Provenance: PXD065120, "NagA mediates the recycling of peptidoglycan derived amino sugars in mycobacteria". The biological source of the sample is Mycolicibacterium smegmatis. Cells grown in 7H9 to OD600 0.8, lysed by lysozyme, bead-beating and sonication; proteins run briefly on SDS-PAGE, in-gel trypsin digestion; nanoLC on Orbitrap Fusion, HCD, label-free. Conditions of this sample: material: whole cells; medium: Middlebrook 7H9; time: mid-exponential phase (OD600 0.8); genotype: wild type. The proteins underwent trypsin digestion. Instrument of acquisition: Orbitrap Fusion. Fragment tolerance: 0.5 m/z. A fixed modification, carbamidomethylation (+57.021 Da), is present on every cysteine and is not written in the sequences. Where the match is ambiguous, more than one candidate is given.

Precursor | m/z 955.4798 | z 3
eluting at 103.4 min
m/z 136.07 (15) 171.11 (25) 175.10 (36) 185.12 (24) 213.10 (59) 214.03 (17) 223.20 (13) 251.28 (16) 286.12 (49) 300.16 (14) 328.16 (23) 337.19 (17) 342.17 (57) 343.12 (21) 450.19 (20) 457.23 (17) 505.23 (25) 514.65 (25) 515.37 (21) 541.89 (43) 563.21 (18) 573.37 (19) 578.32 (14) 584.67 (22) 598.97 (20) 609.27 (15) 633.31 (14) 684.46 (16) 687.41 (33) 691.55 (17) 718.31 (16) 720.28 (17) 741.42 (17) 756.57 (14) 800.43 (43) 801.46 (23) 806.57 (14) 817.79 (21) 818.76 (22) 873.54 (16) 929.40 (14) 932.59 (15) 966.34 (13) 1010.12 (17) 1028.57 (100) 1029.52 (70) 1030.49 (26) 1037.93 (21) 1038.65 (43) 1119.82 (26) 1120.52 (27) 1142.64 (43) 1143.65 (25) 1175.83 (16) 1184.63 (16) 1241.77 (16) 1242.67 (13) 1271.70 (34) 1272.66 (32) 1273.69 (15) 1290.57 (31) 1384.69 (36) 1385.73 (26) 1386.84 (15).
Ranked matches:
* LGDPDEYGALAQHIIENPMLNGEVIR 99%
Precursor mass error: +0.0 ppm | Bonds covered: 15 of 25 | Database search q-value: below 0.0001 | Organism: Mycolicibacterium smegmatis | Neutral mass: 2863.418 Da | Residues whose order the peaks leave open: L1-G2, D5-E6, G8-Q12, P18-M19, G22-I25
Fragment matches:
imm. Y	136.07
b2	171.11
y1	175.10
b3	286.12
y5	573.37
b6-H2O	609.27
b13^2	684.46
y6	687.41
y7	800.43
y7+i	801.46
y14^2	817.79
y9	1028.57
y9+i	1029.52
y19^2	1037.93
y20^2	1119.82
y10	1142.64
y10+i	1143.65
y22^2	1241.77
y11	1271.70
y11+i	1272.66
y23^2	1290.57
y12	1384.69
y12+i	1385.73